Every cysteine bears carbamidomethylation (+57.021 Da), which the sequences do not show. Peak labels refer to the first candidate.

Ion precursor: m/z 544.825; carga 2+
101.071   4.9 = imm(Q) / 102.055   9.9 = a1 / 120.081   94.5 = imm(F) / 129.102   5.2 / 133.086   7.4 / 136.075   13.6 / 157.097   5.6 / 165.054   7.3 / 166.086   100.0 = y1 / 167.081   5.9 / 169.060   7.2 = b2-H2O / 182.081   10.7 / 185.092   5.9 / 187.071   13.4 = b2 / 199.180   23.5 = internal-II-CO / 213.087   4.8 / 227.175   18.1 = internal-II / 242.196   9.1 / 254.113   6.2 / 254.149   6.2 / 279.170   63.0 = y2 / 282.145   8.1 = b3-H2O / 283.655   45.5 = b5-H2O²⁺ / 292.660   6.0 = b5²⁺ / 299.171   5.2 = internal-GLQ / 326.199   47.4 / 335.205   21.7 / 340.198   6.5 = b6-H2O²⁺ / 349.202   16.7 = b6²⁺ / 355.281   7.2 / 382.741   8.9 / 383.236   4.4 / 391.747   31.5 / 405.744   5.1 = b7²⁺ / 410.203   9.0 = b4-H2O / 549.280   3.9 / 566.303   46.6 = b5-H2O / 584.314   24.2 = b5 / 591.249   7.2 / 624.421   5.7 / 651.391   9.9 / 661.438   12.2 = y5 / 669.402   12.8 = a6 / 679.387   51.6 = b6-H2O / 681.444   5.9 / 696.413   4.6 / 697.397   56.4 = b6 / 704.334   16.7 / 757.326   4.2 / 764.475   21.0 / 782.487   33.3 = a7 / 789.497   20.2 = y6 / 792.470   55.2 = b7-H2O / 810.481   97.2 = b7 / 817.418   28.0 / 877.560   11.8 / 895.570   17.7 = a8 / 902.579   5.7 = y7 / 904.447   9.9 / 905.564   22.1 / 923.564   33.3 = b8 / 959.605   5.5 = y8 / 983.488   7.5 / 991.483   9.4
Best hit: EGLQRIILF
Reliability: confident
Mods: none
Chemical formula: C51H85N13O13
Calculated mass: 1087.6390 Da
Matched intensity: 71%
Bonds covered: 8 of 8
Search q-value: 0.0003
Neutral mass: 1087.635 Da
Residues the ladder does not order: none

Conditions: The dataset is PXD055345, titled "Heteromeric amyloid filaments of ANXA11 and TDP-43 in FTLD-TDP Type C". Taxon: Homo sapiens. Recorded for this sample: material: prefrontal cortex, sarkosyl-insoluble filament extract; clinical group: FTLD-TDP type C; extract: sarkosyl-insoluble, chymotrypsin digest; fraction: 1. Enzyme used for proteolysis: chymotrypsin. The mass spectrometer used was Q Exactive Plus, with HCD as the fragmentation method.